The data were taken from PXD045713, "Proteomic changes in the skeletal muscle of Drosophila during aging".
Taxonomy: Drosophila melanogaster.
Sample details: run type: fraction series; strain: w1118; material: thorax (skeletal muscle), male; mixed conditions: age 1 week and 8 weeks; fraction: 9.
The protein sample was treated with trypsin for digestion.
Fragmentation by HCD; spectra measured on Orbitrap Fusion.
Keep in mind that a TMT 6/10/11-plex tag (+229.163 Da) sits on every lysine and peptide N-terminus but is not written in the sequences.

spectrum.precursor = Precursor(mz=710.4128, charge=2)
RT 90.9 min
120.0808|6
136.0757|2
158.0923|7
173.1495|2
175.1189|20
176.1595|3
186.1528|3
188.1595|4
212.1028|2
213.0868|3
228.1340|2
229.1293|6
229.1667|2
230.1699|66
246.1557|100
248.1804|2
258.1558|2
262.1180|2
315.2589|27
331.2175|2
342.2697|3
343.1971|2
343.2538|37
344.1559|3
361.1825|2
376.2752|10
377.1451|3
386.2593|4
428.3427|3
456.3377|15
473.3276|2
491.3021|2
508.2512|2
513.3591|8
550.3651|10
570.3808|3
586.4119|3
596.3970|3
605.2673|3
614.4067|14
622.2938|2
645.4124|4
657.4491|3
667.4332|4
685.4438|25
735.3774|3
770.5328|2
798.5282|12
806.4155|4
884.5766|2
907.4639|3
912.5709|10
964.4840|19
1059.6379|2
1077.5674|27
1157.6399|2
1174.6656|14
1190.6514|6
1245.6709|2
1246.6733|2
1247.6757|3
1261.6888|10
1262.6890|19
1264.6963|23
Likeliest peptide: IIGTALNFDAR
Confidence: 0.99
Runners-up: none found
Modified residues: only the fixed ones
Formula: C61[13C]4H107N16[15N]O18
Calculated monoisotopic mass: 1418.8085 Da
Precursor mass error: +1.8 ppm
Share of listed intensity explained: 79%
Bond coverage: 10 of 10
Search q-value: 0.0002
Protein: Beta-alanyl-bioamine nonribosomal peptide synthetase ebony (e, Q9VDC6)
Position in protein: 736-746
Observed mass: 1418.811 Da
Peak labels:
y2	246.16
cleaved tag	230.17
b1	343.25
y10	1077.57
a1	315.26
b5	685.44
y1	175.12
y9	964.48
b2	456.34
b4	614.41
b9	1174.67
b6	798.53
b7	912.57
b3	513.36
y1-17	158.09
Imm-F	120.08
y2-17	229.13
y7	806.42
b5-18	667.43
y5-17	605.27
a4	586.41
y3-17	344.16
a5	657.45
y8	907.46
a2	428.34
b4-18	596.40
NFD internal	377.15
y6	735.38
LN internal	228.13
NF internal	262.12
y3	361.18
IGTA internal	343.20
y5	622.29
y4	508.25
a7	884.58
a6	770.53
b9-17	1157.64
b8	1059.64